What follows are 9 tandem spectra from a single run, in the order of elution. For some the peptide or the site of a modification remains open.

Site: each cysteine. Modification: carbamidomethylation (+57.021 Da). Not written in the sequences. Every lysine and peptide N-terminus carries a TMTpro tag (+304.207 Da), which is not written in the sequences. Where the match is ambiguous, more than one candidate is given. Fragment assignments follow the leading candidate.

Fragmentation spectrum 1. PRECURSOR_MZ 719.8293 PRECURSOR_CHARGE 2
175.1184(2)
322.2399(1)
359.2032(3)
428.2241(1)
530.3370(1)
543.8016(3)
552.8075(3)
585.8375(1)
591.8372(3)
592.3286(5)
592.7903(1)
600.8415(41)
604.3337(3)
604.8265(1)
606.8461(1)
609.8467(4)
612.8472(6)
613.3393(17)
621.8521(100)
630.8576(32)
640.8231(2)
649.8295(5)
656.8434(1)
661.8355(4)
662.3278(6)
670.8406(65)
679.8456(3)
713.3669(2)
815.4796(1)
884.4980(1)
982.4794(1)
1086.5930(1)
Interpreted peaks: y1+ = 175.1184, y3+ = 359.2032, y4-H3PO4+ = 428.2241, b2-H3PO4+ = 530.3370, p-H3PO4++ = 670.8406, y6-H3PO4+ = 713.3669, b4-H3PO4+ = 815.4796, b5-H3PO4+ = 982.4794
Interpretation: S(+79.97)RERS(+79.97)PSR [90%]
Neutral mass: 1437.644 Da

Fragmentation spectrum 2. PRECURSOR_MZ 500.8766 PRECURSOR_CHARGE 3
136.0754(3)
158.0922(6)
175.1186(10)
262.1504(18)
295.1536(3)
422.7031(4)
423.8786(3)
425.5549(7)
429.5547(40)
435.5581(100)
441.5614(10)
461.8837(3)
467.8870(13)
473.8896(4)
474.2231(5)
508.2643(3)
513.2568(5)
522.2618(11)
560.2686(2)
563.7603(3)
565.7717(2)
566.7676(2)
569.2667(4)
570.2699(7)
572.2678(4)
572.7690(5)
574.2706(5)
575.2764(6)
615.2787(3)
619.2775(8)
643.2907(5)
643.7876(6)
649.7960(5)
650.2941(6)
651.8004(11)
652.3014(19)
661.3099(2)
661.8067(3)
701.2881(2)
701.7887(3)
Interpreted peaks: none made
Interpretation: no peptide assigned
Neutral mass: 1499.608 Da

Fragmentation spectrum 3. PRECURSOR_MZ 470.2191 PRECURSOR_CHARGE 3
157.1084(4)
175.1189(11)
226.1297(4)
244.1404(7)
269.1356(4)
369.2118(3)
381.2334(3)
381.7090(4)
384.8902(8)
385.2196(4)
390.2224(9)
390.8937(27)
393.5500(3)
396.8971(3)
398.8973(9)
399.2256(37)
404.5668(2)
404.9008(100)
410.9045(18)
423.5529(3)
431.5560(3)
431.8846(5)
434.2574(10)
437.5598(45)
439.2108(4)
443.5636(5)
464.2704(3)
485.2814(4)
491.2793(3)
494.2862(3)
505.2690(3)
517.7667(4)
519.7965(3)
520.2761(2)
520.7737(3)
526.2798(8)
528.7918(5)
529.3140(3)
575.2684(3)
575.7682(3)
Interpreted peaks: y1-H2O+ = 157.1084, y1+ = 175.1189, y2-H3PO4+ = 244.1404, b1+ = 434.2574, p-H3PO4+++ = 437.5598, y7-H3PO4++ = 439.2108, b6-H3PO4++ = 485.2814, b2+ = 491.2793
Interpretation: EGPRS(+79.97)RS(+79.97)R [70%]
Neutral mass: 1407.635 Da

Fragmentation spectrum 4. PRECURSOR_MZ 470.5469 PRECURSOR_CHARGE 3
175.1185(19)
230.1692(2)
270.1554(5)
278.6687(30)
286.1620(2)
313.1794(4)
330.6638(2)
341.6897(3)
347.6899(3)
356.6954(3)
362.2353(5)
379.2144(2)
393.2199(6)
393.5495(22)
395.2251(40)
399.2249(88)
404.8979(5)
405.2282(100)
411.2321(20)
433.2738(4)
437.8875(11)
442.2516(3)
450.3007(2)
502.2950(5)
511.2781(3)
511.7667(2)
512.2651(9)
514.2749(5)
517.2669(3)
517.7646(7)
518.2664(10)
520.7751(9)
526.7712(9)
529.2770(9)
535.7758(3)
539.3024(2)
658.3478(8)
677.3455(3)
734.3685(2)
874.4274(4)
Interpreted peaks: y1+ = 175.1185, y4-NH3++ = 270.1554, y4++ = 278.6687, y5-H3PO4++ = 313.1794, y6-H3PO4++ = 356.6954, b1+ = 362.2353, b2+ = 433.2738, p-H3PO4+++ = 437.8875, y3-NH3+ = 442.2516, b3-H3PO4+ = 502.2950, y4-NH3+ = 539.3024
Interpretation: GAS(+79.97)SS(+79.97)PQRR [75%]; or GAS(+79.97)S(+79.97)SPQRR [5%]
The doubt is over which residue is modified.
Neutral mass: 1408.619 Da

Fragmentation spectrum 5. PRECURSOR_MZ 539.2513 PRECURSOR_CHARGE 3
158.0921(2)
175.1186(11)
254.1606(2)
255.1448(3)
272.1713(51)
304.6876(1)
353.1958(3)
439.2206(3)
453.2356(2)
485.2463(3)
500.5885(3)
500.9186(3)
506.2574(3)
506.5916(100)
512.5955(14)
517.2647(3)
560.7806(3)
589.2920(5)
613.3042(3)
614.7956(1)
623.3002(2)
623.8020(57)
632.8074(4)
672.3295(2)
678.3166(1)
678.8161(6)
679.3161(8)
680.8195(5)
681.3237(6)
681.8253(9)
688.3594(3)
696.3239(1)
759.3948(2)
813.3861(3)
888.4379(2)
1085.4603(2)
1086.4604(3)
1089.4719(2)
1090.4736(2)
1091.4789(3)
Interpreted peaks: y1-NH3+ = 158.0921, y1+ = 175.1186, y2-H2O+ = 254.1606, y2-NH3+ = 255.1448, y2+ = 272.1713, b3++ = 353.1958, b5++ = 453.2356, y5-H3PO4+ = 485.2463, p-H3PO4+++ = 506.5916, b6++ = 517.2647, b7++ = 560.7806, b8++ = 589.2920, y6-H3PO4+ = 613.3042, b9-H3PO4++ = 623.8020, b10-H3PO4++ = 672.3295, b3-NH3+ = 688.3594, b4-NH3+ = 759.3948, y8-H3PO4+ = 813.3861, b5-NH3+ = 888.4379
Interpretation: ERDAEQSGS(+79.97)PR [99%]
Neutral mass: 1614.732 Da

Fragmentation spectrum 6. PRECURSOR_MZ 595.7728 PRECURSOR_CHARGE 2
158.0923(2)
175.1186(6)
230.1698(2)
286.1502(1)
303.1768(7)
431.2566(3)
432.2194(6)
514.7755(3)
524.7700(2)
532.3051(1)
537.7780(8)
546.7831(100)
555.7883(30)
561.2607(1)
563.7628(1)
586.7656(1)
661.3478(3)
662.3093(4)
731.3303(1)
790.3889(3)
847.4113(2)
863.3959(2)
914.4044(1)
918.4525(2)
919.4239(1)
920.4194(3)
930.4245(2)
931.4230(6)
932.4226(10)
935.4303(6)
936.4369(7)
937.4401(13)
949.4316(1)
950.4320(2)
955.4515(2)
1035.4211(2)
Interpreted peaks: y1-NH3+ = 158.0923, y1+ = 175.1186, y3-NH3+ = 286.1502, y3+ = 303.1768, b2-H3PO4+ = 431.2566, y4+ = 432.2194, b3-H3PO4+ = 532.3051, p-H3PO4++ = 546.7831, y5+ = 561.2607, p-H2O++ = 586.7656, b4-H3PO4+ = 661.3478, y6+ = 662.3093, y7-H3PO4+ = 731.3303, b5-H3PO4+ = 790.3889, b6-H3PO4+ = 847.4113, b7-H3PO4+ = 918.4525
Interpretation: GS(+79.97)TEEGAR [98%]
Neutral mass: 1189.531 Da

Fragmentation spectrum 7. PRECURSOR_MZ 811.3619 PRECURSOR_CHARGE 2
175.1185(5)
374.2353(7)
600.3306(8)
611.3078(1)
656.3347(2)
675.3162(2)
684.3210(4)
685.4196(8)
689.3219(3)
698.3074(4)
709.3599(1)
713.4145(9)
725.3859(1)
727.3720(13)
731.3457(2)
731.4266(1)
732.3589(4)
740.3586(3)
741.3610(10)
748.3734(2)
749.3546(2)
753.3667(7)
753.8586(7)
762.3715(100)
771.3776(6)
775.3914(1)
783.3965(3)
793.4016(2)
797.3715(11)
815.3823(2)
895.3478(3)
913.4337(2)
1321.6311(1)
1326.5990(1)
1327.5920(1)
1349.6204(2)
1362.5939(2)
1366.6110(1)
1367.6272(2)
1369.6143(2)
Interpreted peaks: none made
Interpretation: none found
Neutral mass: 1620.709 Da

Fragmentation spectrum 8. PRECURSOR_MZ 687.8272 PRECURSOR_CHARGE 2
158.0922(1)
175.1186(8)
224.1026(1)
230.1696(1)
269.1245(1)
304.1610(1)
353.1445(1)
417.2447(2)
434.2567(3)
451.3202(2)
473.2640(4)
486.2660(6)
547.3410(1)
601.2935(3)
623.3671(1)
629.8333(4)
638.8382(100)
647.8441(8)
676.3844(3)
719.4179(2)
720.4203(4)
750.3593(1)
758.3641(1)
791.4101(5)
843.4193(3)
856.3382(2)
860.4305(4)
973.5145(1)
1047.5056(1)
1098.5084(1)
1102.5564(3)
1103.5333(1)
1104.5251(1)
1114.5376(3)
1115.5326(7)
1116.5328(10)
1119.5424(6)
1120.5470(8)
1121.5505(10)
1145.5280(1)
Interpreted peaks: y1-NH3+ = 158.0922, y1+ = 175.1186, y2+ = 304.1610, y3+ = 417.2447, b1+ = 434.2567, y4-H3PO4+ = 486.2660, b2+ = 547.3410, y5-H3PO4+ = 601.2935, p-H3PO4++ = 638.8382, b3+ = 676.3844, b4+ = 791.4101, y7-H3PO4+ = 843.4193, b5-H3PO4+ = 860.4305, b6-H3PO4+ = 973.5145, b7-H3PO4+ = 1102.5564
Interpretation: ELEDS(+79.97)LER [98%]
Neutral mass: 1373.640 Da

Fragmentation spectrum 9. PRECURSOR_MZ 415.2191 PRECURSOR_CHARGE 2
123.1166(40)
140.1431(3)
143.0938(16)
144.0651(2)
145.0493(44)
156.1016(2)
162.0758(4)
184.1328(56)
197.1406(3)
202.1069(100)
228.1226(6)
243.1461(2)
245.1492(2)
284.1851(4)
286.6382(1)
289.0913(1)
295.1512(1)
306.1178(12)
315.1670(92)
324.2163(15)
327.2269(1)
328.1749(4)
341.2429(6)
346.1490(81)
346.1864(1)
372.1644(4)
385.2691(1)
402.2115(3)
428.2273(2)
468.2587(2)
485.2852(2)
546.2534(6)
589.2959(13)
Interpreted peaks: none made
Interpretation: unidentified
Neutral mass: 828.424 Da

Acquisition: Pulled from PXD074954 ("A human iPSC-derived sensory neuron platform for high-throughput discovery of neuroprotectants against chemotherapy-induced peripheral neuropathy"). The sample was prepared from Homo sapiens. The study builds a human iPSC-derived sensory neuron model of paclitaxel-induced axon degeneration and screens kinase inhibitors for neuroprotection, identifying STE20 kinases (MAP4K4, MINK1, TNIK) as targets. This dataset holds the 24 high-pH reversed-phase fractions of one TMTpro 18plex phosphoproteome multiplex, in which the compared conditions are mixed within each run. Experimental condition: run type: fraction series; extract: Fe-NTA phosphopeptide enrichment; fraction: 17. The protein sample was treated with trypsin for digestion. For these measurements the instrument was Orbitrap Ascend and fragmentation was done by HCD.